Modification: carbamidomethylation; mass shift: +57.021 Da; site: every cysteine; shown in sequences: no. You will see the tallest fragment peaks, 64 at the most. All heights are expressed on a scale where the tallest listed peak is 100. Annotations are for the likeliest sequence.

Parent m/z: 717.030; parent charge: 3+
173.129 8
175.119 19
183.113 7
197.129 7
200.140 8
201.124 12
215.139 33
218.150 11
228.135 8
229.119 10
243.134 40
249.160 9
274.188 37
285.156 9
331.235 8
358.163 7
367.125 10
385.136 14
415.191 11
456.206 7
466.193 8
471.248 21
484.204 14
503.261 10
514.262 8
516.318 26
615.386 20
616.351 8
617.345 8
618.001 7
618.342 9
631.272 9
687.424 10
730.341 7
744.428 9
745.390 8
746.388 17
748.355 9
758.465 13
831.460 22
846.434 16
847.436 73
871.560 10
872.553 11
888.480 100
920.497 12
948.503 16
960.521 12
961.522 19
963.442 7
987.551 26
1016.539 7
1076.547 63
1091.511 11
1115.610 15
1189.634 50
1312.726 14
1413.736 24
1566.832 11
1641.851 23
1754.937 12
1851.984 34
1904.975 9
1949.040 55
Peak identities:
- 218.150: y2 +AK
- 331.235: y3 +I
- 516.318: y5 +GQ
- 615.386: y6 +V
- 744.428: y7 +E
- 831.460: y8 +S
- 888.480: y9 +G
- 987.551: y10 +V
- 1115.610: y12 +GA
- 748.355: b7
- 963.442: b10 +SGA
- 1091.511: b12 +AG
- 200.140: y2-H2O
- 201.124: y2-NH3
- 385.136: b4-H2O
- 484.204: b5-H2O
- 631.272: b6-H2O
- 730.341: b7-H2O
- 228.135: internal GAV
- 285.156: internal VGQ
Best candidate: EGDTVFVSGAAGAVGSEVGQIAK
Conf.: 99%
Modified residues: none | Molecular formula: C92H149N25O34 | Cleavages seen: 12 of 22 | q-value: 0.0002 | From protein: NADP-dependent oxidoreductase YfmJ (yfmJ3, A0ABY3Z913) | Species: Streptomyces rimosus | Measured neutral mass: 2148.068 Da

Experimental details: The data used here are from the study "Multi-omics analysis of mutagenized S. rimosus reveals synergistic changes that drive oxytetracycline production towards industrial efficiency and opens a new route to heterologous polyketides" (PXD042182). organism=Streptomyces rimosus subsp. rimosus. Sample conditions: material: cells. The peptides come from proteins digested with trypsin. Data were collected on Q Exactive HF. Peaks come from MaxQuant's processed lists, in which most multiply charged fragments are given as 1+.